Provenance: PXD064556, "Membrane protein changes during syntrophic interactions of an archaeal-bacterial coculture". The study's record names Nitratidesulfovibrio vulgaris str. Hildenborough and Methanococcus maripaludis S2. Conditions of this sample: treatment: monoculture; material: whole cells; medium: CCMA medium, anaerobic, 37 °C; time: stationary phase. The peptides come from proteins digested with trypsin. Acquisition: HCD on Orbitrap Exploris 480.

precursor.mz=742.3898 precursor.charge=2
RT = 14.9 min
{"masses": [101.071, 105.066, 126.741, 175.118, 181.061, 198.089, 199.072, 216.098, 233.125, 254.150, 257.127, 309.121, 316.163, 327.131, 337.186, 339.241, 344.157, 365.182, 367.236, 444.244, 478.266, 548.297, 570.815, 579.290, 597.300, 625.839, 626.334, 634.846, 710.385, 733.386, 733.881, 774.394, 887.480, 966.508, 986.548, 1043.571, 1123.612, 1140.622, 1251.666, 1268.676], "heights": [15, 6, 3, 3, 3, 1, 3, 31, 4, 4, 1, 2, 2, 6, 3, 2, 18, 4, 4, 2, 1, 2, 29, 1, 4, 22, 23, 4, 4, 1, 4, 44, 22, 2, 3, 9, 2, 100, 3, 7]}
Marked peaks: 1140.622 y10; 774.394 y6; 216.098 b2; 570.815 y10^2+; 626.334 y11-NH3^2+; 887.480 y7; 625.839 y11-H2O^2+; 344.157 b3; 101.071 immonium Q; 1043.571 y9; 1268.676 y11; 327.131 b3-NH3; 254.150 int. PGV; 634.846 y11^2+; 733.881 parent-NH3^2+; 710.385 b7; 597.300 b6; 367.236 int. PGVL; 199.072 b2-NH3; 986.548 y8; 175.118 y1; 548.297 y4; 316.163 a3; 444.244 y7^2+; 579.290 b6-H2O; 257.127 int. QQ; 198.089 b2-H2O; 733.386 parent-H2O^2+
Plausible peptides:
1. SQQPGVLPENMKR, probability 99%
Mods: none | Chemical formula: C62H106N20O20S | Precursor mass error: +2.5 ppm | Matched intensity: 91% | Bonds covered: 8 of 12 | Neutral mass: 1482.765 Da